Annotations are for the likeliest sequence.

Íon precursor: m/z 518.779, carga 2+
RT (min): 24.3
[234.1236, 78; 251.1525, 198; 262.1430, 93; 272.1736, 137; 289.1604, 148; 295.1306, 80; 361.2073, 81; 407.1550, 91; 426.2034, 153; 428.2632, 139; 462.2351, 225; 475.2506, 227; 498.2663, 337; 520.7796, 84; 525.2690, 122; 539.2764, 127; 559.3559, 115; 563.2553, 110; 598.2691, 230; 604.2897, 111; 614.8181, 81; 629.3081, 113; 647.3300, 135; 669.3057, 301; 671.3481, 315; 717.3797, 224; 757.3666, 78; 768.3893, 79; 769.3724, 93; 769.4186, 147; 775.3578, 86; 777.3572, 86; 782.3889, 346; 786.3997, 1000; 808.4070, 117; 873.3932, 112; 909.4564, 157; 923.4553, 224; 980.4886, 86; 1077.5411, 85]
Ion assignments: 251.15 -> b2, 262.14 -> y2, 361.21 -> y3, 462.24 -> y8^2+, 475.25 -> y4, 604.29 -> y5, 717.38 -> y6, 768.39 -> y7-18, 769.37 -> y7-17, 786.40 -> y7, 873.39 -> b8-17, 923.46 -> y8
Putative peptide: IHS[-18.0106]LENVDK
Certainty: high, 90%
Theoretical neutral mass: 1035.5349 Da; Bond coverage: 7 of 8; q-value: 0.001; From protein: Spectrin beta chain, non-erythrocytic 4 (SPTBN4, Q9H254); Protein positions: 117-125; Order taken from the database: D8-K9

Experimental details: The sample derives from Homo sapiens. Recorded for this sample: material: cerebral cortex; clinical group: Alzheimer disease; extract: sarkosyl-insoluble fraction. Digestion of the proteins employed trypsin. Instrument | timsTOF Pro.